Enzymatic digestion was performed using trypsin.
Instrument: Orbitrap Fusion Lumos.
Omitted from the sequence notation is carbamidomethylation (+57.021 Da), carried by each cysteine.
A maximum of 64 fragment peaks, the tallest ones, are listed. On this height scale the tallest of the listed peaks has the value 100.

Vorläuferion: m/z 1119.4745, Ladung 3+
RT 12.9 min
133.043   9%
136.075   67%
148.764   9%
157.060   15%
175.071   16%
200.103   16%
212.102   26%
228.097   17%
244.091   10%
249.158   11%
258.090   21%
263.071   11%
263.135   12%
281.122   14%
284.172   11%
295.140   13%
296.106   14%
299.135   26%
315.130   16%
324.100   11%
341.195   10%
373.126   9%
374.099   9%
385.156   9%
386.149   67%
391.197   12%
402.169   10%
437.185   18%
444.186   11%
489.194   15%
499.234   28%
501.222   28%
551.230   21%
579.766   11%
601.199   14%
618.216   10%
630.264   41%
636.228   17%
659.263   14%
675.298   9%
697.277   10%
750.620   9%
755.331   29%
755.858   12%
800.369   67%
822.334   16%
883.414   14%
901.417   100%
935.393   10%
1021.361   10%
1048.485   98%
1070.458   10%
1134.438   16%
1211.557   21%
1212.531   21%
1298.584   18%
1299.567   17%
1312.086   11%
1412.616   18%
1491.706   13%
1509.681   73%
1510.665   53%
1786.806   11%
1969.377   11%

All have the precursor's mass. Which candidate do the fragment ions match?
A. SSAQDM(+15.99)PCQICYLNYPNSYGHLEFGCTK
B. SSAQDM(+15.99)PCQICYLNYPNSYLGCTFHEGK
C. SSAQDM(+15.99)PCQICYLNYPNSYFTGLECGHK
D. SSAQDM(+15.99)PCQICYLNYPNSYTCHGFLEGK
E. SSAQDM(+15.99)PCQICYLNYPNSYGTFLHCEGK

Answer: C

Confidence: confident, 99%
Fragment matches:
| m/z | ion |
|---|---|
| 133.04 | Imm-C(cam) |
| 136.08 | Imm-Y |
| 157.06 | b2-H2O |
| 175.07 | b2 |
| 200.10 | int(AQ) |
| 212.10 | int(PN) |
| 228.10 | b3-H2O |
| 244.09 | int(QD) |
| 258.09 | int(PC) |
| 263.07 | int(DM(+15.99)) |
| 281.12 | int(PNS-H2O) |
| 284.17 | y2 |
| 296.11 | int(CY-CO) |
| 299.14 | int(PNS) |
| 315.13 | int(AQD) |
| 324.10 | int(CY) |
| 341.20 | y3 |
| 386.15 | int(PCQ) |
| 391.20 | int(YLN) |
| 437.19 | int(ICY) |
| 489.19 | b5 |
| 499.23 | int(PCQI) |
| 501.22 | y4 |
| 551.23 | int(CYLN) |
| 618.22 | b6-H2O |
| 630.26 | y5 |
| 636.23 | b6 |
| 659.26 | int(PCQIC) |
| 755.33 | y13++ |
| 800.37 | y7 |
| 883.41 | y8-H2O |
| 901.42 | y8 |
| 1021.36 | b9 |
| 1048.49 | y9 |
| 1070.46 | b10-CH4SO |
| 1134.44 | b10 |
| 1211.56 | y10 |
| 1298.58 | y11 |
| 1412.62 | y12 |
| 1509.68 | y13 |
| 1786.81 | y15 |